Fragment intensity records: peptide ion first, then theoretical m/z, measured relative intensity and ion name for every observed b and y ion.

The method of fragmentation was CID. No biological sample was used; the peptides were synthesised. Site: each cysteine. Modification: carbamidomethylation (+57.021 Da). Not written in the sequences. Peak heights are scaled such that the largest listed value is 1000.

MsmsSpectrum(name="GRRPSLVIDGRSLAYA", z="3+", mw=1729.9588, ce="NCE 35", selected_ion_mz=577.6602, peakList=[(185.62, 18, "b3^2"), (214.13, 10, "b2"), (234.15, 5, "b4^2"), (253.12, 44, "y2"), (277.66, 26, "b5^2"), (324.16, 8, "y3"), (334.20, 39, "b6^2"), (370.23, 57, "b3"), (383.74, 104, "b7^2"), (426.71, 125, "y8^2"), (437.24, 9, "y4"), (440.28, 114, "b8^2"), (467.28, 16, "b4"), (483.26, 38, "y9^2"), (497.79, 1000, "b9^2"), (524.27, 94, "y5"), (526.30, 25, "b10^2"), (532.79, 210, "y10^2"), (554.32, 571, "b5"), (589.33, 8, "y11^2"), (604.35, 19, "b11^2"), (667.40, 27, "b6"), (680.37, 29, "y6"), (681.37, 24, "y13^2"), (704.41, 37, "b13^2"), (737.39, 641, "y7"), (759.43, 73, "y14^2"), (766.47, 30, "b7"), (821.46, 94, "b15^2"), (837.48, 11, "y15^2"), (852.42, 211, "y8"), (879.55, 10, "b8"), (965.51, 87, "y9"), (994.58, 14, "b9"), (1051.60, 1, "b10"), (1064.57, 18, "y10"), (1177.66, 7, "y11"), (1207.70, 1, "b11"), (1264.69, 1, "y12"), (1361.74, 12, "y13"), (1478.85, 1, "b14")])

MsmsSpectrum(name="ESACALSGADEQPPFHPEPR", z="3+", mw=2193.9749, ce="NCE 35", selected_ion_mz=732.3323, peakList=[(217.08, 1, "b2"), (272.17, 45, "y2"), (288.12, 4, "b3"), (318.17, 8, "y5^2"), (391.70, 1, "y6^2"), (401.21, 22, "y3"), (440.23, 26, "y7^2"), (448.15, 10, "b4"), (488.75, 299, "y8^2"), (498.27, 42, "y4"), (519.19, 14, "b5"), (552.78, 27, "y9^2"), (617.30, 59, "y10^2"), (632.27, 29, "b6"), (635.33, 16, "y5"), (674.82, 175, "y11^2"), (710.34, 90, "y12^2"), (719.30, 23, "b7"), (738.85, 59, "y13^2"), (776.32, 6, "b8"), (782.36, 1000, "y14^2"), (782.39, 1000, "y6"), (838.90, 425, "y15^2"), (847.36, 15, "b9"), (879.45, 17, "y7"), (897.89, 1, "b17^2"), (954.44, 101, "y17^2"), (962.39, 45, "b10"), (962.41, 45, "b18^2"), (976.50, 80, "y8"), (1033.47, 2, "y19^2"), (1091.43, 5, "b11"), (1104.56, 4, "y9"), (1219.49, 19, "b12"), (1233.60, 2, "y10"), (1316.54, 2, "b13"), (1476.69, 1, "y13")])

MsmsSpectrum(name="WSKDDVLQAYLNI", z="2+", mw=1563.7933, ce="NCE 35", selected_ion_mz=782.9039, peakList=[(246.14, 115, "y2"), (274.12, 5, "b2"), (359.23, 129, "y3"), (366.17, 10, "b6^2"), (402.21, 20, "b3"), (517.24, 48, "b4"), (522.26, 221, "b9^2"), (522.29, 221, "y4"), (593.33, 287, "y5"), (603.79, 203, "b10^2"), (632.27, 144, "b5"), (646.35, 146, "y11^2"), (660.34, 376, "b11^2"), (717.36, 1000, "b12^2"), (721.39, 350, "y6"), (731.34, 385, "b6"), (834.47, 242, "y7"), (844.42, 422, "b7"), (933.54, 28, "y8"), (972.48, 608, "b8"), (1043.52, 407, "b9"), (1048.57, 10, "y9"), (1163.59, 27, "y10"), (1206.58, 426, "b10"), (1291.69, 42, "y11"), (1319.66, 457, "b11"), (1433.71, 2, "b12")])

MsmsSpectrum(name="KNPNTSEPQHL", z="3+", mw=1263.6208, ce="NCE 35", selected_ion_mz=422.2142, peakList=[(132.10, 3, "y1"), (199.11, 28, "y3^2"), (243.15, 15, "b2"), (247.64, 626, "y4^2"), (269.16, 29, "y2"), (278.15, 23, "b5^2"), (321.66, 244, "b6^2"), (355.68, 33, "y6^2"), (386.19, 772, "b7^2"), (397.22, 10, "y3"), (406.20, 16, "y7^2"), (434.71, 1, "b8^2"), (454.24, 13, "b4"), (494.27, 1000, "y4"), (498.74, 26, "b9^2"), (555.29, 84, "b5"), (567.27, 29, "b10^2"), (623.31, 244, "y5"), (642.32, 41, "b6"), (710.35, 19, "y6"), (771.36, 164, "b7"), (811.39, 2, "y7"), (1022.49, 3, "y9")])

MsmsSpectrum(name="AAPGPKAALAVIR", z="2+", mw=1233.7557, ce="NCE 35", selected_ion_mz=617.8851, peakList=[(175.12, 4, "y1"), (240.13, 4, "b3"), (288.20, 5, "y2"), (297.16, 6, "b4"), (297.17, 6, "b7^2"), (321.72, 1, "y6^2"), (357.24, 8, "y7^2"), (387.27, 7, "y3"), (389.23, 5, "b9^2"), (394.21, 1, "b5"), (421.28, 3, "y8^2"), (424.75, 6, "b10^2"), (458.31, 11, "y4"), (469.81, 58, "y9^2"), (498.32, 17, "y10^2"), (522.30, 8, "b6"), (546.85, 1000, "y11^2"), (571.39, 15, "y5"), (582.37, 42, "y12^2"), (593.34, 12, "b7"), (642.43, 29, "y6"), (664.38, 5, "b8"), (713.47, 50, "y7"), (777.46, 4, "b9"), (841.56, 7, "y8"), (848.50, 5, "b10"), (938.61, 30, "y9"), (947.57, 10, "b11"), (995.64, 24, "y10"), (1060.65, 13, "b12"), (1092.69, 13, "y11"), (1163.73, 1, "y12")])

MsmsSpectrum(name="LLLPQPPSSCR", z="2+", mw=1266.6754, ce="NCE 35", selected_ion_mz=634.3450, peakList=[(227.18, 71, "b2"), (303.64, 1, "y5^2"), (335.15, 4, "y2"), (340.26, 58, "b3"), (352.16, 39, "y6^2"), (416.19, 10, "y7^2"), (422.18, 2, "y3"), (437.31, 4, "b4"), (464.72, 1000, "y8^2"), (509.21, 3, "y4"), (521.26, 305, "y9^2"), (565.37, 92, "b5"), (577.80, 8, "y10^2"), (606.27, 44, "y5"), (662.42, 4, "b6"), (703.32, 299, "y6"), (759.48, 1, "b7"), (831.38, 12, "y7"), (846.51, 3, "b8"), (928.43, 302, "y8"), (933.54, 3, "b9"), (1041.51, 23, "y9"), (1093.57, 3, "b10"), (1154.60, 1, "y10")])

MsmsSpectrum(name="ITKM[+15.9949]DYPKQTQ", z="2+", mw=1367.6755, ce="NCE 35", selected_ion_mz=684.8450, peakList=[(215.14, 16, "b2"), (248.12, 91, "y2"), (301.17, 3, "y5^2"), (303.15, 1, "b5^2"), (343.23, 66, "b3"), (376.18, 44, "y3"), (490.27, 72, "b4"), (497.26, 16, "b8^2"), (504.28, 122, "y4"), (513.73, 12, "y8^2"), (561.29, 61, "b9^2"), (577.78, 772, "y9^2"), (601.33, 1000, "y5"), (605.30, 556, "b5"), (611.81, 439, "b10^2"), (628.30, 398, "y10^2"), (764.39, 718, "y6"), (768.36, 673, "b6"), (865.41, 41, "b7"), (879.42, 205, "y7"), (993.51, 156, "b8"), (1026.46, 351, "y8"), (1121.57, 107, "b9"), (1154.55, 54, "y9"), (1222.61, 118, "b10"), (1255.60, 5, "y10")])

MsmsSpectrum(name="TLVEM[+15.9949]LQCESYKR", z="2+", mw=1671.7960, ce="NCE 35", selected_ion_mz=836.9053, peakList=[(303.21, 116, "y2"), (314.21, 142, "b3"), (443.25, 149, "b4"), (466.28, 220, "y3"), (542.27, 112, "y8^2"), (553.31, 609, "y4"), (590.29, 377, "b5"), (615.78, 273, "y9^2"), (680.31, 521, "y10^2"), (682.35, 607, "y5"), (703.37, 357, "b6"), (729.84, 1000, "y11^2"), (749.85, 311, "b12^2"), (786.38, 218, "y12^2"), (842.38, 243, "y6"), (970.44, 850, "y7"), (991.46, 98, "b8"), (1083.53, 424, "y8"), (1120.50, 142, "b9"), (1207.53, 40, "b10"), (1230.56, 292, "y9"), (1359.60, 251, "y10"), (1370.60, 126, "b11"), (1458.67, 99, "y11"), (1498.69, 155, "b12")])

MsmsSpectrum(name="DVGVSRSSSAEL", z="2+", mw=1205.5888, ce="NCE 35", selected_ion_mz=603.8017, peakList=[(215.10, 53, "b2"), (261.14, 48, "y2"), (272.12, 76, "b3"), (307.67, 1, "b6^2"), (332.18, 25, "y3"), (351.18, 2, "b7^2"), (371.19, 123, "b4"), (375.19, 9, "y7^2"), (418.71, 10, "y8^2"), (419.21, 48, "y4"), (438.21, 4, "b9^2"), (458.22, 24, "b5"), (468.24, 11, "y9^2"), (473.73, 60, "b10^2"), (496.75, 214, "y10^2"), (506.25, 37, "y5"), (538.25, 1000, "b11^2"), (546.29, 65, "y11^2"), (593.28, 23, "y6"), (614.33, 59, "b6"), (701.36, 45, "b7"), (749.38, 40, "y7"), (788.39, 130, "b8"), (836.41, 372, "y8"), (875.42, 89, "b9"), (935.48, 19, "y9"), (946.46, 262, "b10"), (992.50, 174, "y10"), (1075.50, 80, "b11"), (1091.57, 1, "y11")])

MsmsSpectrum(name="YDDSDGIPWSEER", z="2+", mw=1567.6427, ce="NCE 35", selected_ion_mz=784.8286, peakList=[(279.10, 8, "b2"), (304.16, 14, "y2"), (394.12, 10, "b3"), (402.19, 3, "y6^2"), (433.20, 15, "y3"), (458.73, 1, "y7^2"), (481.16, 7, "b4"), (487.24, 3, "y8^2"), (520.24, 32, "y4"), (596.18, 47, "b5"), (645.78, 10, "y11^2"), (653.20, 17, "b6"), (703.30, 14, "y12^2"), (706.32, 20, "y5"), (766.29, 542, "b7"), (803.37, 1000, "y6"), (863.34, 11, "b8"), (916.45, 29, "y7"), (973.47, 52, "y8"), (1049.42, 25, "b9"), (1088.50, 20, "y9"), (1136.45, 13, "b10"), (1175.53, 17, "y10"), (1265.50, 9, "b11"), (1290.56, 8, "y11"), (1394.54, 4, "b12")])

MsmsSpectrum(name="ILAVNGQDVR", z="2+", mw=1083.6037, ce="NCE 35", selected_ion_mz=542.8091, peakList=[(175.12, 72, "y1"), (227.18, 323, "b2"), (274.19, 811, "y2"), (298.21, 257, "b3"), (389.21, 94, "y3"), (394.21, 13, "y7^2"), (397.28, 171, "b4"), (429.73, 179, "y8^2"), (486.27, 89, "y9^2"), (511.32, 121, "b5"), (517.27, 61, "y4"), (568.35, 15, "b6"), (574.29, 262, "y5"), (688.34, 706, "y6"), (696.40, 55, "b7"), (787.41, 327, "y7"), (811.43, 802, "b8"), (858.44, 1000, "y8"), (910.50, 50, "b9"), (971.53, 25, "y9")])

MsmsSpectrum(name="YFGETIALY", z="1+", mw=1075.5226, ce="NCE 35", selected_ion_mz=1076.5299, peakList=[(311.14, 17, "b2"), (366.20, 7, "y3"), (368.16, 20, "b3"), (479.29, 46, "y4"), (497.20, 81, "b4"), (580.33, 62, "y5"), (598.25, 32, "b5"), (709.38, 34, "y6"), (711.33, 188, "b6"), (766.40, 81, "y7"), (782.37, 376, "b7"), (895.46, 1000, "b8"), (913.47, 38, "y8")])

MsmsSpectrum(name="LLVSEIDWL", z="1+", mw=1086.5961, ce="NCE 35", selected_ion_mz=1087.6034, peakList=[(318.18, 5, "y2"), (326.24, 5, "b3"), (413.28, 31, "b4"), (433.21, 6, "y3"), (542.32, 109, "b5"), (546.29, 14, "y4"), (655.40, 154, "b6"), (675.33, 18, "y5"), (762.37, 74, "y6"), (770.43, 340, "b7"), (861.44, 38, "y7"), (956.51, 1000, "b8"), (974.52, 19, "y8")])

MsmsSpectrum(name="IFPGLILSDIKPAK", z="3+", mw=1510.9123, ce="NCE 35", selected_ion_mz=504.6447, peakList=[(147.11, 1, "y1"), (261.16, 90, "b2"), (278.69, 2, "y5^2"), (315.20, 2, "y3"), (336.21, 1, "y6^2"), (358.21, 1, "b3"), (415.23, 1, "b4"), (436.27, 1, "y8^2"), (443.30, 1, "y4"), (492.81, 2, "y9^2"), (528.32, 1, "b5"), (549.35, 1, "y10^2"), (556.38, 1, "y5"), (577.86, 7, "y11^2"), (599.37, 1, "b11^2"), (626.39, 1000, "y12^2"), (641.40, 1, "b6"), (683.41, 1, "b13^2"), (699.92, 16, "y13^2"), (754.49, 1, "b7"), (758.44, 1, "y7"), (841.52, 1, "b8"), (871.52, 1, "y8"), (956.55, 1, "b9"), (984.61, 1, "y9")])